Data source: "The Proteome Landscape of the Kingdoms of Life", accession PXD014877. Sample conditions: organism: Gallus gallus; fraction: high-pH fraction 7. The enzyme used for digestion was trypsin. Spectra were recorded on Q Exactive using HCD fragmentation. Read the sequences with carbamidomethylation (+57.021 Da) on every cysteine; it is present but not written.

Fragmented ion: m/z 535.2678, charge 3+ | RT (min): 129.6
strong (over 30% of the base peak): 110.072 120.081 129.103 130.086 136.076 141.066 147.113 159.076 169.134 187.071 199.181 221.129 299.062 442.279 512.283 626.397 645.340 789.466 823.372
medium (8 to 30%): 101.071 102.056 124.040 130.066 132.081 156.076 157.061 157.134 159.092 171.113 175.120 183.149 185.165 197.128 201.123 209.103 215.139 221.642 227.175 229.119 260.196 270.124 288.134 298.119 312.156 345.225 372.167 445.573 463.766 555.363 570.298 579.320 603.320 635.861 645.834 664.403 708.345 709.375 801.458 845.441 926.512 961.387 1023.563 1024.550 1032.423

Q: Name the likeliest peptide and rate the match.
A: QWYEAHYALPLGR
P(correct): 90%

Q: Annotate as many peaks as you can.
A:
175.120 y1
345.225 y3
442.279 y4
221.642 y4 2+
555.363 y5
626.397 y6
789.466 y7
926.512 y8
463.766 y8 2+
645.340 y11 2+
298.119 b2-NH3
961.387 b7-NH3
1032.423 b8-NH3
101.071 a1
372.167 internal AHY
102.056 imm. E
110.072 imm. H
136.076 imm. Y
159.092 imm. W

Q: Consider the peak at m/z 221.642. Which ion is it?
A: m/z 221.642, ion y4 2+, the last 4 residues (PLGR), charge 2+.

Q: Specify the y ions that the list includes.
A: y1, y3, y4, y5, y6, y7, y8 and y11.

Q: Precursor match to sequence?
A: The computed m/z is 535.2720; the error is therefore -7.9 ppm.

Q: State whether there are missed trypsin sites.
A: None.